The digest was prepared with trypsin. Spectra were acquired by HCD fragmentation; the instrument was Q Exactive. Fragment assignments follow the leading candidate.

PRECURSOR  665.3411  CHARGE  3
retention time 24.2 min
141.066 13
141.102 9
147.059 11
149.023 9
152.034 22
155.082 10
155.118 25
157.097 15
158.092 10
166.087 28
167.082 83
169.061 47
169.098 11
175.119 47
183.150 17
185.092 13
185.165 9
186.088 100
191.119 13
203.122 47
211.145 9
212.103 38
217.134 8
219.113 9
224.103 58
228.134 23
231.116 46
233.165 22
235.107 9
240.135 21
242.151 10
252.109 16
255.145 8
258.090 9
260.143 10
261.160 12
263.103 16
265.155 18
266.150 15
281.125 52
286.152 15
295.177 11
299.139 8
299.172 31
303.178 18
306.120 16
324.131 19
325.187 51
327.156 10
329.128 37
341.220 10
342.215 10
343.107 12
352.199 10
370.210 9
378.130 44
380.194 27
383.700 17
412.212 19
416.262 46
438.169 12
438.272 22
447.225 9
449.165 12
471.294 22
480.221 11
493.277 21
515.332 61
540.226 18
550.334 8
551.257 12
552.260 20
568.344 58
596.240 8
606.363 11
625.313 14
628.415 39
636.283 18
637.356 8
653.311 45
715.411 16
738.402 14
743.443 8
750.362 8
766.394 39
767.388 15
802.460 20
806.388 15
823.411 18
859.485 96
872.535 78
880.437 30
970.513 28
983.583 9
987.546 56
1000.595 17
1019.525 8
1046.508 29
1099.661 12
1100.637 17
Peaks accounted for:
| m/z | ion |
|---|---|
| 175.119 | y(1) +R |
| 303.178 | y(2) +Q |
| 416.262 | y(3) +L |
| 515.332 | y(4) +V |
| 628.415 | y(5) +I |
| 802.460 | y(6) +C(+71.04) |
| 859.485 | y(7) +G |
| 987.546 | y(8) +Q |
| 1100.637 | y(9) +I |
| 186.088 | b(2) +GQ |
| 299.172 | b(3) +I |
| 370.210 | b(4) +A |
| 286.152 | y(2)-17 |
| 970.513 | y(8)-17 |
| 169.061 | b(2)-17 |
| 352.199 | b(4)-18 |
| 158.092 | a(2) |
| 342.215 | a(4) |
| 341.220 | internal VLQ |
| 378.130 | internal FDD |
| 447.225 | internal IAFD |
| 449.165 | internal AFDD |
Match: GQIAFDDFIQGC(+71.04)IVLQR, probable
PTMs: propionamide on C12 | Formula: C89H140N24O26S | Theoretical neutral mass: 1993.0091 Da | Bond coverage: 12 of 16 | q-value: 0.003 | From protein: Programmed cell death protein 6 (PDCD6, O75340) | Position in protein: 144-160 | Precursor neutral mass: 1993.001 Da | Order not fixed by the main ion series: G1-Q2, F5-F8